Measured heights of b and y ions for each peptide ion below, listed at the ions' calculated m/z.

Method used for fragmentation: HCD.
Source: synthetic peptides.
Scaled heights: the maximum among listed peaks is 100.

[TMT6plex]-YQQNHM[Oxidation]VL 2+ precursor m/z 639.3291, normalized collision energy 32
378.206: 5 <y3> / 393.234: 2 <b1> / 450.730: 76 <b5^2> / 515.265: 6 <y4> / 521.292: 5 <b2>
524.248: 100 <b6^2> / 573.782: 29 <b7^2> / 649.351: 6 <b3> / 763.394: 26 <b4> / 900.453: 13 <b5>

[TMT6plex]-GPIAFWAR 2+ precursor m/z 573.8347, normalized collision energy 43
175.119: 72 <y1> / 246.156: 9 <y2> / 287.192: 28 <b1> / 384.244: 10 <b2> / 432.235: 9 <y3>
497.328: 35 <b3> / 568.366: 100 <b4> / 579.304: 7 <y4> / 650.341: 11 <y5> / 715.434: 60 <b5>
763.425: 4 <y6> / 860.478: 17 <y7> / 901.513: 8 <b6>

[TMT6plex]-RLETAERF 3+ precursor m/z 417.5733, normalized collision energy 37
166.086: 32 <y1> / 193.639: 39 <b1^2> / 226.119: 7 <y3^2> / 261.637: 3 <y4^2> / 314.703: 39 <b3^2>
322.187: 36 <y2> / 365.226: 30 <b4^2> / 386.271: 6 <b1> / 400.745: 51 <b5^2> / 433.224: 6 <y7^2>
465.266: 100 <b6^2> / 499.355: 5 <b2> / 522.267: 100 <y4> / 623.315: 97 <y5> / 729.446: 10 <b4>
752.357: 27 <y6> / 800.483: 9 <b5> / 865.441: 22 <y7> / 929.525: 9 <b6>

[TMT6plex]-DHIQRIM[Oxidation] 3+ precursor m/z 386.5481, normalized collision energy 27
166.053: 8 <y1> / 241.632: 29 <b2^2> / 279.137: 3 <y2> / 298.174: 5 <b3^2> / 338.694: 11 <y5^2>
345.197: 29 <b1> / 435.238: 13 <y3> / 440.254: 9 <b5^2> / 482.256: 100 <b2> / 563.297: 61 <y4>
595.340: 5 <b3> / 676.381: 12 <y5>

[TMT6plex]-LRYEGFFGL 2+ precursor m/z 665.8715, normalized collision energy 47
132.102: 100 <y1> / 189.123: 74 <y2> / 336.192: 7 <y3> / 343.254: 80 <b1> / 396.234: 80 <b4^2>
424.745: 72 <b5^2> / 498.279: 18 <b6^2> / 499.355: 30 <b2> / 571.813: 3 <b7^2> / 662.419: 8 <b3>
791.461: 33 <b4> / 848.483: 49 <b5> / 988.489: 5 <y8> / 995.551: 13 <b6>

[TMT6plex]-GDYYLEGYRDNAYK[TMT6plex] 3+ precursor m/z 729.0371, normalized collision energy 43
287.192: 13 <b1> / 376.276: 53 <y1> / 402.219: 100 <b2> / 539.339: 26 <y2> / 565.282: 55 <b3>
608.320: 10 <y8^2> / 610.376: 13 <y3> / 673.833: 3 <b9^2> / 724.419: 11 <y4> / 728.345: 60 <b4>
731.346: 5 <b10^2> / 788.367: 2 <b11^2> / 810.915: 4 <y11^2> / 839.446: 10 <y5> / 841.429: 21 <b5>
892.446: 6 <y12^2> / 970.472: 13 <b6> / 1027.493: 9 <b7> / 1190.557: 2 <b8>

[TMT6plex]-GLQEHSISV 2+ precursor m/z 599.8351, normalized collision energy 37
205.118: 11 <y2> / 287.192: 2 <b1> / 397.722: 100 <b5^2> / 400.276: 7 <b2> / 441.238: 98 <b6^2>
497.780: 4 <b7^2> / 528.334: 20 <b3> / 541.296: 6 <b8^2> / 542.293: 1 <y5> / 657.377: 55 <b4>
794.436: 5 <b5> / 881.468: 2 <b6>

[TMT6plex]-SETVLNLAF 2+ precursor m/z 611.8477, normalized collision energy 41
166.086: 20 <y1> / 237.123: 9 <y2> / 317.202: 4 <b1> / 446.245: 14 <b2> / 547.292: 43 <b3>
646.361: 100 <b4> / 759.445: 59 <b5> / 873.488: 62 <b6>

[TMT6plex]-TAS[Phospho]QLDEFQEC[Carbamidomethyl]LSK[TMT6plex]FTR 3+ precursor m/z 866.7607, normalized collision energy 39
175.119: 100 <y1> / 276.167: 22 <y2> / 331.218: 95 <b1> / 390.750: 6 <y4^2> / 402.255: 67 <b2>
423.235: 33 <y3> / 434.266: 13 <y5^2> / 490.808: 17 <y6^2> / 570.823: 55 <y7^2> / 635.345: 17 <y8^2>
699.374: 21 <y9^2> / 772.908: 40 <y10^2> / 780.493: 9 <y4> / 837.430: 63 <y11^2> / 894.943: 17 <y12^2>
925.423: 10 <b6> / 951.485: 10 <y13^2> / 980.609: 14 <y6> / 1015.514: 7 <y14^2> / 1054.466: 8 <b7>
1140.640: 22 <y7> / 1269.682: 18 <y8> / 1397.741: 10 <y9> / 1544.809: 4 <y10>

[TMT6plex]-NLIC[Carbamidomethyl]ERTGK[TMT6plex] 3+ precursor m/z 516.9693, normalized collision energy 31
217.152: 2 <y2^2> / 267.676: 11 <y3^2> / 344.213: 36 <b1> / 345.727: 80 <y4^2> / 376.276: 16 <y1>
410.248: 16 <y5^2> / 433.297: 76 <y2> / 457.297: 69 <b2> / 490.263: 12 <y6^2> / 508.281: 56 <b6^2>
534.345: 100 <y3> / 546.805: 24 <y7^2> / 558.805: 8 <b7^2> / 570.381: 91 <b3> / 587.316: 3 <b8^2>
603.347: 34 <y8^2> / 730.412: 28 <b4> / 859.455: 37 <b5>

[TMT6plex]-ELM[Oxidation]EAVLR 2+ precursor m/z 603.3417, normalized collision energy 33
175.119: 100 <y1> / 288.203: 6 <y2> / 359.213: 38 <b1> / 387.271: 3 <y3> / 458.309: 48 <y4>
472.297: 17 <b2> / 587.351: 11 <y5> / 619.332: 7 <b3> / 734.387: 4 <y6> / 748.375: 20 <b4>
819.412: 21 <b5> / 847.471: 8 <y7> / 918.480: 23 <b6> / 1031.564: 10 <b7>